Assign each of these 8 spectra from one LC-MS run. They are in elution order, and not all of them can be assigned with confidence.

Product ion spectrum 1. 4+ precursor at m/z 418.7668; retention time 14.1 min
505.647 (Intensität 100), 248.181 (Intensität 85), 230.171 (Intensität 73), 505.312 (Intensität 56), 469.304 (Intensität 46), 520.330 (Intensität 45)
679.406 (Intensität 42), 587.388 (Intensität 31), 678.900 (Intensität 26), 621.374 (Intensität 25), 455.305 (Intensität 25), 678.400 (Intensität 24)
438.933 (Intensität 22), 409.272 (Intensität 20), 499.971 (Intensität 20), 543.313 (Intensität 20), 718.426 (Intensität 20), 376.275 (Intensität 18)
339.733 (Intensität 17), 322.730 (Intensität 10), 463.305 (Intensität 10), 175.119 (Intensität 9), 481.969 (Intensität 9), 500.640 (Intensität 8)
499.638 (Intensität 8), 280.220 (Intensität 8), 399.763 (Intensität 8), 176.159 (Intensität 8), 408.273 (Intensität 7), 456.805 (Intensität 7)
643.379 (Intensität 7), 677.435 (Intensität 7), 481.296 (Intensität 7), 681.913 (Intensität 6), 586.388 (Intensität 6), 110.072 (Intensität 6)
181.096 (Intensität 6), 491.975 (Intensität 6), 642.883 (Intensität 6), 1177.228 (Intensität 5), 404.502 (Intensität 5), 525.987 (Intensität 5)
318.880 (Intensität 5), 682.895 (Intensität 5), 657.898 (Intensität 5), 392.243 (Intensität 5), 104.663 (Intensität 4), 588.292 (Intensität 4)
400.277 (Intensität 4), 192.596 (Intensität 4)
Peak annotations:
376.275 → y1 +K[TMT6plex]
463.305 → y2 +S
520.330 → y3 +G
621.374 → y4 +T
718.426 → y5 +P
543.313 → y9^2
322.730 → b2^2 +[TMT6plex]-K[TMT6plex]G
399.763 → b4^2 +PG
318.880 → b5^3 +R
469.304 → b5-NH3^2
230.171 → tag ion
Top candidate: [TMT6plex]-K[TMT6plex]GPGRPTGSK[TMT6plex]
Conf.: confident, 98%
Modifications: a TMT 6/10/11-plex tag on the N-terminus, a TMT 6/10/11-plex tag on K1 and a TMT 6/10/11-plex tag on K10; Organism: Homo sapiens

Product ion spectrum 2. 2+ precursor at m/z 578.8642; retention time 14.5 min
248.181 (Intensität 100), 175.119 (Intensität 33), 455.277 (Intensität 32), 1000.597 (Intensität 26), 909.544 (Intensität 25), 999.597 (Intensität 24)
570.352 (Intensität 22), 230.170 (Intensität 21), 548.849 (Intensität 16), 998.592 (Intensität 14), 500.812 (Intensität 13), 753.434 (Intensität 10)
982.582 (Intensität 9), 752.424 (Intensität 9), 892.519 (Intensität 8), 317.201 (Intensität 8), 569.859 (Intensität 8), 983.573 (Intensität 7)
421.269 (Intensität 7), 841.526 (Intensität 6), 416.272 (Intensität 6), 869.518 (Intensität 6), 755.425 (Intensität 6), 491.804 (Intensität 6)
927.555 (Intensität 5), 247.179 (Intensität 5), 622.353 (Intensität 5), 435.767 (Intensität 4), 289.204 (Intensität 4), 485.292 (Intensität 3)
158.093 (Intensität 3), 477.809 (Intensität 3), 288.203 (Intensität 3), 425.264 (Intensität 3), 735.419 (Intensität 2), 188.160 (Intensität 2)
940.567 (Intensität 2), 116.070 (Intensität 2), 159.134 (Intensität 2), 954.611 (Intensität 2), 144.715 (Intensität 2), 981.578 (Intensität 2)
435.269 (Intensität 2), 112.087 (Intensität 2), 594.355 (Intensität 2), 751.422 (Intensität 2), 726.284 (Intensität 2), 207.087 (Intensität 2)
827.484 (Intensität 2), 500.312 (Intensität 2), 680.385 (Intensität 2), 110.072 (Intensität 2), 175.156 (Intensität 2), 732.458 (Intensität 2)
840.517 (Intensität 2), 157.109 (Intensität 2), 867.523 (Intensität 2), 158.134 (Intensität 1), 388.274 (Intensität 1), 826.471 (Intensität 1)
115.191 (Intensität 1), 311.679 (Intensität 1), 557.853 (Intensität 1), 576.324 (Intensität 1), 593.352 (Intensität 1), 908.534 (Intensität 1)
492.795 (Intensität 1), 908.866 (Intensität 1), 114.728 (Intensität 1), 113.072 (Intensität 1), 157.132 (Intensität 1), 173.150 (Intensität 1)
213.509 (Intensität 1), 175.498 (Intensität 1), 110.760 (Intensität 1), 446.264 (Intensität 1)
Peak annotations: no ion series assigned
Top candidate: none found

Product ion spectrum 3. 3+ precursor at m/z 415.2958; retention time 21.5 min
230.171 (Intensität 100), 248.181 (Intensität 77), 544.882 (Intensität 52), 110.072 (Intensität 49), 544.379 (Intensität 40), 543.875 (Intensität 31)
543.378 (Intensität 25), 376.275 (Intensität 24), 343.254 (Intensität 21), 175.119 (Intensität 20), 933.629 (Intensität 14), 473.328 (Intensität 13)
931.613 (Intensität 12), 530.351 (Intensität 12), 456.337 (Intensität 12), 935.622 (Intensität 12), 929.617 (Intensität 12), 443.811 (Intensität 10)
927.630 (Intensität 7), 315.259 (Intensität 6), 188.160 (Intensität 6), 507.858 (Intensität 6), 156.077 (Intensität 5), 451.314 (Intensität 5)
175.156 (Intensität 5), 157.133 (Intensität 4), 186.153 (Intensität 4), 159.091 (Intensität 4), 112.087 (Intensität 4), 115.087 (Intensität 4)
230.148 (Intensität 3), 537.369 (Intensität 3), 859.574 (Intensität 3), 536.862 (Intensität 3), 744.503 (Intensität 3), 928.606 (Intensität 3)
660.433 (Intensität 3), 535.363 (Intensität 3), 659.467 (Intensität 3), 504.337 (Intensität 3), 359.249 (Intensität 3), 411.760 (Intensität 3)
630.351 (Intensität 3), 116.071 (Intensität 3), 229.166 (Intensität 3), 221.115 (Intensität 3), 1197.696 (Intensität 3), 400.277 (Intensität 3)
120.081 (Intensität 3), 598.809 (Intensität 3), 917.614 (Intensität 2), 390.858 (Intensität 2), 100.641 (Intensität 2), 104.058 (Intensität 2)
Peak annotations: no ion series assigned
Top candidate: no confident match

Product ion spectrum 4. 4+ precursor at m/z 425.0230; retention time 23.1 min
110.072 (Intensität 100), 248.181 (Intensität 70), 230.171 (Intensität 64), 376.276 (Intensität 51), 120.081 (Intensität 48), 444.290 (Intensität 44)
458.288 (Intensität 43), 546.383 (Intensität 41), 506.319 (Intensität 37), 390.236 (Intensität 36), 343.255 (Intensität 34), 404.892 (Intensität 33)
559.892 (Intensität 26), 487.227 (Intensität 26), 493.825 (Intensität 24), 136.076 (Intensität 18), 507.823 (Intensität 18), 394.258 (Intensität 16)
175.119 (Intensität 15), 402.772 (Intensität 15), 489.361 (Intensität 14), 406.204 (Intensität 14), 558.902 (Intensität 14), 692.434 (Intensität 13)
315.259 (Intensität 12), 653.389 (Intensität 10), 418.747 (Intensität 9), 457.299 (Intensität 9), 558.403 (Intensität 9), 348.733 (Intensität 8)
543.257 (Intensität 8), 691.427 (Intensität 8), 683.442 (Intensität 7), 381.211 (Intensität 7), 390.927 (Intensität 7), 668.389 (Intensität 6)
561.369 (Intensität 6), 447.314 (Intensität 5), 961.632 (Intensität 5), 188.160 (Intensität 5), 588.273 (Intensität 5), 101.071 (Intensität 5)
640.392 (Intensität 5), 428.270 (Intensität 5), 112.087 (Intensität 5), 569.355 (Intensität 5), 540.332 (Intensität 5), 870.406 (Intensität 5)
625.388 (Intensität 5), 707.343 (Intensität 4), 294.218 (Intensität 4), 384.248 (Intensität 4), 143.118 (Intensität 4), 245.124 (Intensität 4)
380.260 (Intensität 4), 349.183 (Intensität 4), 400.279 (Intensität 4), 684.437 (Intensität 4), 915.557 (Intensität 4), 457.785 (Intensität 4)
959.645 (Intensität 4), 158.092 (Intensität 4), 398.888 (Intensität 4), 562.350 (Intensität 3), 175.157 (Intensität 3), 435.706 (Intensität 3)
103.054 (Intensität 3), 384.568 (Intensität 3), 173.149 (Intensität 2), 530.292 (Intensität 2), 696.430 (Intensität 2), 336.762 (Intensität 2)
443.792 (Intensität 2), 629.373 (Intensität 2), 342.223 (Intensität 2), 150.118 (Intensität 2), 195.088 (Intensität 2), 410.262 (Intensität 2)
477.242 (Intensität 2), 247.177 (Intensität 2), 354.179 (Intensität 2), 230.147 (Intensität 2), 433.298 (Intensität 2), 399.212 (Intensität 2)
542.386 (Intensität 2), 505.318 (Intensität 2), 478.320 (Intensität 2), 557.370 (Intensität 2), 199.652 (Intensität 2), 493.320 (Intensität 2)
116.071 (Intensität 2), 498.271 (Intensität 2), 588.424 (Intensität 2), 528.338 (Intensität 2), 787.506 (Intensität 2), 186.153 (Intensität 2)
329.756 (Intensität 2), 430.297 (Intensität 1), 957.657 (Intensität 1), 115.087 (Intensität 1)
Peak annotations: no ion series assigned
Top candidate: unidentified

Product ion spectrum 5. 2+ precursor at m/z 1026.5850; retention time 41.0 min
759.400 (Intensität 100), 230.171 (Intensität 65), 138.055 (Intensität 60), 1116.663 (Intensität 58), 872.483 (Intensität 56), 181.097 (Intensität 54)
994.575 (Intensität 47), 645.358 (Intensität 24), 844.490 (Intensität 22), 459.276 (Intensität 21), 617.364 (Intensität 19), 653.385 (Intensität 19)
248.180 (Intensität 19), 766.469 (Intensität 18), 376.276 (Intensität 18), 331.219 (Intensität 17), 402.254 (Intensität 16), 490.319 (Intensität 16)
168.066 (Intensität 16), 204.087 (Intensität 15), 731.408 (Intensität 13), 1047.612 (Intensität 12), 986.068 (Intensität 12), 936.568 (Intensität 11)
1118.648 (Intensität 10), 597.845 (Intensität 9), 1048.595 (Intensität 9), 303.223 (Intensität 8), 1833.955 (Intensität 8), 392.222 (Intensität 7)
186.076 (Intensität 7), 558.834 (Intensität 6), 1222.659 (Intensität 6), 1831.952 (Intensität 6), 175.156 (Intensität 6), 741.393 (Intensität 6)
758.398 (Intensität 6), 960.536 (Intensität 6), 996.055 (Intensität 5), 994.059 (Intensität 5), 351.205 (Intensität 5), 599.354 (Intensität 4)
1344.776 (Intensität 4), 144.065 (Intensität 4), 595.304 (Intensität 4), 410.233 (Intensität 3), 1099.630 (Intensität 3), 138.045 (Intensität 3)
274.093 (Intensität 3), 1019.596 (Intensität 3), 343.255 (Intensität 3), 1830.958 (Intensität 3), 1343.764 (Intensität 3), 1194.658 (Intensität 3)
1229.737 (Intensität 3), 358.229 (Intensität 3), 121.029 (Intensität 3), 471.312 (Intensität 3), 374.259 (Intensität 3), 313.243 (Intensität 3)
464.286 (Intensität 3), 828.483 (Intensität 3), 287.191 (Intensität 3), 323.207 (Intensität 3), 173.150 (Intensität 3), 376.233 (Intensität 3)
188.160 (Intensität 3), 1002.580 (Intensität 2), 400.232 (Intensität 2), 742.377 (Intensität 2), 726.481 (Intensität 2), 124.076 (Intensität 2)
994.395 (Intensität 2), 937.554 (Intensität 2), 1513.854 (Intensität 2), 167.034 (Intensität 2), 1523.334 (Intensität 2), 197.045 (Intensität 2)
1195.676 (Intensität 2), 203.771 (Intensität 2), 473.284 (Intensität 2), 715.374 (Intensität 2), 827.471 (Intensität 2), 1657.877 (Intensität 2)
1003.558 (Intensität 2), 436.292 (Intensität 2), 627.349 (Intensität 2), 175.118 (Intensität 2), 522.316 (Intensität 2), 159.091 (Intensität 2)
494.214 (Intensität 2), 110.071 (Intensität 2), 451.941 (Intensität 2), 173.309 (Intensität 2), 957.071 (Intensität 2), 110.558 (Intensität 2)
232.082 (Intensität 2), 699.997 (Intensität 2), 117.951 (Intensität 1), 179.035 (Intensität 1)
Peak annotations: no ion series assigned
Top candidate: unknown

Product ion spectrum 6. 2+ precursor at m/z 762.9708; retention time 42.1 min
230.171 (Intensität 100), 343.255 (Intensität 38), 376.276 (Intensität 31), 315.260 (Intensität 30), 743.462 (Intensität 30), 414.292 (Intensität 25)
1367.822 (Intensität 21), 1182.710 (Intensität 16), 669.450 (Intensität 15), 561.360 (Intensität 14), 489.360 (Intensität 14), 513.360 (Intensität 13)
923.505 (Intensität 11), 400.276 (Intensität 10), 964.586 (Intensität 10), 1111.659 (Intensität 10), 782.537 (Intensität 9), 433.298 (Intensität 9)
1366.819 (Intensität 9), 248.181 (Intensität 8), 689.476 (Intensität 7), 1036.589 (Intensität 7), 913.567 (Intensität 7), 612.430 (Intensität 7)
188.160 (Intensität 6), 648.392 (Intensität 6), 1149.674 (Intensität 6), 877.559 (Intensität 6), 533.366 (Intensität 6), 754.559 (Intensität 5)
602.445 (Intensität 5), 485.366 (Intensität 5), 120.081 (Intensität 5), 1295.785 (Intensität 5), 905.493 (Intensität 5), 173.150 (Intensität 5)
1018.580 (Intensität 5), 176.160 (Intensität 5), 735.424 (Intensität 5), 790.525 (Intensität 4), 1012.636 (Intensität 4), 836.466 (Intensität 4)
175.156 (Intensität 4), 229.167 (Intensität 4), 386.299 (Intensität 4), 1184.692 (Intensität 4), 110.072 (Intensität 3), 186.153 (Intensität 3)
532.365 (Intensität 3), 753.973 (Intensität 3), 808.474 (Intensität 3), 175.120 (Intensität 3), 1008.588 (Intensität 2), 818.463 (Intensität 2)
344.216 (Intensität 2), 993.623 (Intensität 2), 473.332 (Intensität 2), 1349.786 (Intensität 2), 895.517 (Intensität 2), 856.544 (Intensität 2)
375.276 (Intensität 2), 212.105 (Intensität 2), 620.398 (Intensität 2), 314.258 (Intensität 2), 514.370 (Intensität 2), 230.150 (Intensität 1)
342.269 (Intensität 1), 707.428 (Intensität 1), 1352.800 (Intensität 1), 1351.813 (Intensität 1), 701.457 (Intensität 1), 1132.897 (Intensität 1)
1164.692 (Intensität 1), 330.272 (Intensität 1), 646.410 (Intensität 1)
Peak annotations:
376.276 → y1 +K[TMT6plex]
489.360 → y2 +L
602.445 → y3 +L
689.476 → y4 +S
790.525 → y5 +T
877.559 → y6 +S
964.586 → y7 +S
1111.659 → y8 +F
343.255 → b1 +[TMT6plex]-I
414.292 → b2 +A
561.360 → b3 +F
648.392 → b4 +S
735.424 → b5 +S
836.466 → b6 +T
923.505 → b7 +S
1036.589 → b8 +L
1149.674 → b9 +L
1164.692 → y9-H2O
818.463 → b6-H2O
905.493 → b7-H2O
1018.580 → b8-H2O
315.260 → a1
386.299 → a2
533.366 → a3
620.398 → a4
707.428 → a5
808.474 → a6
1008.588 → a8
753.973 → precursor-H2O^2
120.081 → immonium F
230.171 → tag ion
Top candidate: [TMT6plex]-IAFSSTSLLK[TMT6plex]
Conf.: fairly confident, 90%
Modifications: a TMT 6/10/11-plex tag on the N-terminus and a TMT 6/10/11-plex tag on K10; Organism: Homo sapiens
Probable co-eluting peptide: [TMT6plex]-IGIVGLPNVGK[TMT6plex] (2+, m/z 763.00): b2 400.276, y2 433.298, b3 513.360, y3 532.365, b4 612.430, y4 646.410, b5 669.450, y5 743.462, b6 782.537, y6 856.544, y7 913.567, y8 1012.636

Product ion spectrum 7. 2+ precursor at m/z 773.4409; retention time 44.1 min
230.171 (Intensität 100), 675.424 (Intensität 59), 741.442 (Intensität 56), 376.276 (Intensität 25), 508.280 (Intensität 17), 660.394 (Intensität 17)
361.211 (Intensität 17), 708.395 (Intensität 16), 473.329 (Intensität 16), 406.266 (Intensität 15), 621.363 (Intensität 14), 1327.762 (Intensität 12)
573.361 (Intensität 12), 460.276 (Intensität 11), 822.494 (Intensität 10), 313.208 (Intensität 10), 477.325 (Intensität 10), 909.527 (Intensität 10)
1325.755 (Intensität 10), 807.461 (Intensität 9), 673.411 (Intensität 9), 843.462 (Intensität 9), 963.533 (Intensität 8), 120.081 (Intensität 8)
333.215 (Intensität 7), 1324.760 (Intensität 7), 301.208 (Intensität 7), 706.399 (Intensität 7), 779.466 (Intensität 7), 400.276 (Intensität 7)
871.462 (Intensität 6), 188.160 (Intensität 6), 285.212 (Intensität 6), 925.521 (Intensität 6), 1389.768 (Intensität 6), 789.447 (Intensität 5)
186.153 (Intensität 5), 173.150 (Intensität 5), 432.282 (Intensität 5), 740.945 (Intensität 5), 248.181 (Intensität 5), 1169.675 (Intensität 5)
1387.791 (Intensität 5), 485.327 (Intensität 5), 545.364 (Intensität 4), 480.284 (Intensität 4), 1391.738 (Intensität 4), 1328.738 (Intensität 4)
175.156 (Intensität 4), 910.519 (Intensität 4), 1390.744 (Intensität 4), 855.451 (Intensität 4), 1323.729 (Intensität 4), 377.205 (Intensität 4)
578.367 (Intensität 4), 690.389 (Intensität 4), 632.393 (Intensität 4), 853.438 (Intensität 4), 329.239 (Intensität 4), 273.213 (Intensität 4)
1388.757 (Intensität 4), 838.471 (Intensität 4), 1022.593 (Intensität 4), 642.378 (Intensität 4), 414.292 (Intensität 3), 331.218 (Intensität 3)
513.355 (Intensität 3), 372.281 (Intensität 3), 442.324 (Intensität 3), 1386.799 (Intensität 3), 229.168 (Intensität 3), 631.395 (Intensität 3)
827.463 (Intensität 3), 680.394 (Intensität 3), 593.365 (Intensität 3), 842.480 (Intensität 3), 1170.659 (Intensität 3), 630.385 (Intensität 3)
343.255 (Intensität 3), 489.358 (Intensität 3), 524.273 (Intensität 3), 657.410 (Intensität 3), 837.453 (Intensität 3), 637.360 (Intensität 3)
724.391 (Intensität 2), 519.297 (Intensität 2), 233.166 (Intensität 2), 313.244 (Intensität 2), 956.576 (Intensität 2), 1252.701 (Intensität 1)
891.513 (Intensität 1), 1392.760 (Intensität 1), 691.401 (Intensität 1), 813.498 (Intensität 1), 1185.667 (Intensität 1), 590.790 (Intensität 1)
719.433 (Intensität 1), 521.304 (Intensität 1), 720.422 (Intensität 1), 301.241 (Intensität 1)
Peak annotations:
376.276 → y1 +K[TMT6plex]
477.325 → y2 +T
578.367 → y3 +T
675.424 → y4 +P
822.494 → y5 +F
909.527 → y6 +S
1022.593 → y7 +L
1169.675 → y8 +F
377.205 → b1 +[TMT6plex]-M[Oxidation]
524.273 → b2 +F
637.360 → b3 +L
724.391 → b4 +S
871.462 → b5 +F
657.410 → y4-H2O
891.513 → y6-H2O
460.276 → b2-CH4SO
573.361 → b3-CH4SO
660.394 → b4-CH4SO
807.461 → b5-CH4SO
853.438 → b5-H2O
843.462 → a5
741.442 → precursor-CH4SO^2
120.081 → immonium F
230.171 → tag ion
Top candidate: [TMT6plex]-M[Oxidation]FLSFPTTK[TMT6plex]
Conf.: confident, 99%
Modifications: a TMT 6/10/11-plex tag on the N-terminus, oxidation on M1 and a TMT 6/10/11-plex tag on K9

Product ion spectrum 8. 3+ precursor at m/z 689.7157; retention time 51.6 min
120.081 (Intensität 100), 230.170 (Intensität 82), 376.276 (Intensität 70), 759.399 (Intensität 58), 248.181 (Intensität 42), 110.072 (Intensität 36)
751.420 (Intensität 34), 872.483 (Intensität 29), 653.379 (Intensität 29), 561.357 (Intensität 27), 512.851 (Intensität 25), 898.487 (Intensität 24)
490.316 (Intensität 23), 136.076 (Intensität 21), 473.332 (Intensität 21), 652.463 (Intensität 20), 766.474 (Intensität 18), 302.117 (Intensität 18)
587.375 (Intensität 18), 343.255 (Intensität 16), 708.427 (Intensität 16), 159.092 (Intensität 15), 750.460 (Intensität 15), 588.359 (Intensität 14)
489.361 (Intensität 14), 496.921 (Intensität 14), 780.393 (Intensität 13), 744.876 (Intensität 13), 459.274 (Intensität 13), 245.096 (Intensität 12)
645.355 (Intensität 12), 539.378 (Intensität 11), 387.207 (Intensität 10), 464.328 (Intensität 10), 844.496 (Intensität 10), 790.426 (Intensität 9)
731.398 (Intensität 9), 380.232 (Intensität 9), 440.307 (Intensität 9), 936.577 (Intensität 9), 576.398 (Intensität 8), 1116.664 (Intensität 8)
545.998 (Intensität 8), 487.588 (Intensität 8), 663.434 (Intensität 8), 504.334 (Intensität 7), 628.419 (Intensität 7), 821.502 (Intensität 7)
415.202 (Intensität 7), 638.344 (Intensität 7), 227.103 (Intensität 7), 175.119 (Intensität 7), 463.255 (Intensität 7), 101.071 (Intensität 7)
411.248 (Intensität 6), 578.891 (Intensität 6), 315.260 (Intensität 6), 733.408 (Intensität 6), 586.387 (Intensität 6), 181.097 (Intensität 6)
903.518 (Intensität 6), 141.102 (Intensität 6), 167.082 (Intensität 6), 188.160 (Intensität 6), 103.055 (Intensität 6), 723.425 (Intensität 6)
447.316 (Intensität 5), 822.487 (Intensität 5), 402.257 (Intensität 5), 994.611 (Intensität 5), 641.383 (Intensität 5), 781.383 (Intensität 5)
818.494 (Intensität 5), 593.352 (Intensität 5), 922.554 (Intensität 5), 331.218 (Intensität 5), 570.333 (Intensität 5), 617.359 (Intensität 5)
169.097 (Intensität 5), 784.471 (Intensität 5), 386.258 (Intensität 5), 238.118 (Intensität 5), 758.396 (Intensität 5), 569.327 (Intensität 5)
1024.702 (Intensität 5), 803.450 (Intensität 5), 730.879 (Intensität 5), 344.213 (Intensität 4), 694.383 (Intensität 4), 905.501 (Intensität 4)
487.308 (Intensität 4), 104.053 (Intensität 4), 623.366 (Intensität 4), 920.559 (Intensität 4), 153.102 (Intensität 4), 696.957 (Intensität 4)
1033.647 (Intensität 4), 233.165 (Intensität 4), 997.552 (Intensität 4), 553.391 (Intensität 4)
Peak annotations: no ion series assigned
Top candidate: unknown

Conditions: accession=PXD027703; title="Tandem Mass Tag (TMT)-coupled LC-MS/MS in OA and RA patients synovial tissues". Species: Homo sapiens. The sample: run type: fraction series; material: synovial tissue; mixed groups: rheumatoid arthritis pools and osteoarthritis pools; extract: high pH reversed-phase peptide fraction. enzyme=trypsin. Fragmentation was carried out by HCD, with Q Exactive as the instrument.